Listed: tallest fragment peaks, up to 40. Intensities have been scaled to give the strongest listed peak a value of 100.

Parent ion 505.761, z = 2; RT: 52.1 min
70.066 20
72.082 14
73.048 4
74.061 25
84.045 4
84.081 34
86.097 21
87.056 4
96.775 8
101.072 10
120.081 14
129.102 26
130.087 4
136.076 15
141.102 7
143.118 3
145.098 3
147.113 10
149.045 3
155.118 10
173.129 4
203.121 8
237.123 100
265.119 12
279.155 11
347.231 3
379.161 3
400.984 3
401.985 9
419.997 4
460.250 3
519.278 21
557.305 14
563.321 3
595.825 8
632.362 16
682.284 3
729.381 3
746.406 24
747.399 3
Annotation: 147.113 is y1; 347.231 is y3; 519.278 is y5; 632.362 is y6; 746.406 is y7; 265.119 is b2; 379.161 is b3; 129.102 is y1-H2O; 130.087 is y1-NH3; 729.381 is y7-NH3; 74.061 is a1; 237.123 is a2; 72.082 is immonium V; 84.081 is immonium K-NH3; 86.097 is immonium L/I; 87.056 is immonium N; 136.076 is immonium Y
Potential peptides:
- TYNIGDTVK | 0.99
Formula: C44H71N11O16; Calculated monoisotopic mass: 1009.5080 Da; Explained intensity: 68%; Backbone bonds with an ion: 5 of 8; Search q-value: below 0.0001; From protein: Uncharacterized protein YxkC (yxkC, P94356); Observed mass: 1009.507 Da; Stretches of unproven order: T1-Y2, G5-D6, T7-V8

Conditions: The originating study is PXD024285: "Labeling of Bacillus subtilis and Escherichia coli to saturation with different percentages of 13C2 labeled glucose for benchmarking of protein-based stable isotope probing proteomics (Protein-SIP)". Species in the dataset: Escherichia coli and Bacillus subtilis subsp. subtilis 6051-HGW. The peptides come from proteins digested with trypsin. Which instrument and fragmentation? Q Exactive Plus and HCD.